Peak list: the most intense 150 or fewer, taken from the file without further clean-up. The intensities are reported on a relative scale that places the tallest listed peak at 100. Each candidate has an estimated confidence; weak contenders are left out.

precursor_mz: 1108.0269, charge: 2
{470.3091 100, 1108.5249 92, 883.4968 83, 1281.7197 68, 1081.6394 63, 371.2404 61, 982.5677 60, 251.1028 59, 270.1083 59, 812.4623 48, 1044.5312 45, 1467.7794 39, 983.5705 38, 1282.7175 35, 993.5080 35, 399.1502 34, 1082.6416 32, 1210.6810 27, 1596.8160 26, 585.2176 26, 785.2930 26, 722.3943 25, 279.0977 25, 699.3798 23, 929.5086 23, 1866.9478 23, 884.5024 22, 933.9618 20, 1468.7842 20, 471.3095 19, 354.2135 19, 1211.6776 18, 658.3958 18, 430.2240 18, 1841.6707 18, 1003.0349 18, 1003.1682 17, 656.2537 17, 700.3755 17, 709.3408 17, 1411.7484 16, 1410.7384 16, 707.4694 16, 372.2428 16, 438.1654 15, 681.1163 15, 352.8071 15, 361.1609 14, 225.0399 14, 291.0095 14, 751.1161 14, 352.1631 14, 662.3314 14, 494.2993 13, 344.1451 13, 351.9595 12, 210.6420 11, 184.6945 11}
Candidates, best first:
* DYAPGDEGEAEVVALNDVPVR [99%]
Explained intensity: 61%; Backbone bonds with an ion: 12 of 20; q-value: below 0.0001; Neutral mass: 2214.039 Da; Order not shown by the fragments: D1-Y2, A3-D6, G8-E9, N16-D17, P19-R21
Peak identities: a2 at 251.1028, internal-PGD at 270.1083, b2 at 279.0977, y3-NH3 at 354.2135, y3 at 371.2404, y3 isotope at 372.2428, internal-PGDE at 399.1502, y4 at 470.3091, y4 isotope at 471.3095, internal-PGDEGE at 585.2176, y6 at 699.3798, y7 at 812.4623, y8 at 883.4968, y8 isotope at 884.5024, y9 at 982.5677, y9 isotope at 983.5705, y10 at 1081.6394, y10 isotope at 1082.6416, y11 at 1210.6810, y11 isotope at 1211.6776, y12 at 1281.7197, y12 isotope at 1282.7175, y14 at 1467.7794, y14 isotope at 1468.7842, y15 at 1596.8160

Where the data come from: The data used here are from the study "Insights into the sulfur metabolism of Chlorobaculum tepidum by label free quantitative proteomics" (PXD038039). Biological source: Chlorobaculum tepidum TLS. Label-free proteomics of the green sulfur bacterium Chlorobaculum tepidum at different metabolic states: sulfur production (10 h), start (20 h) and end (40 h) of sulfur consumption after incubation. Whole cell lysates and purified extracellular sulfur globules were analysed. Sample details: material: whole cell lysate; time: 40 hours post incubation. Cleavage enzyme: trypsin. Dissociation method: HCD.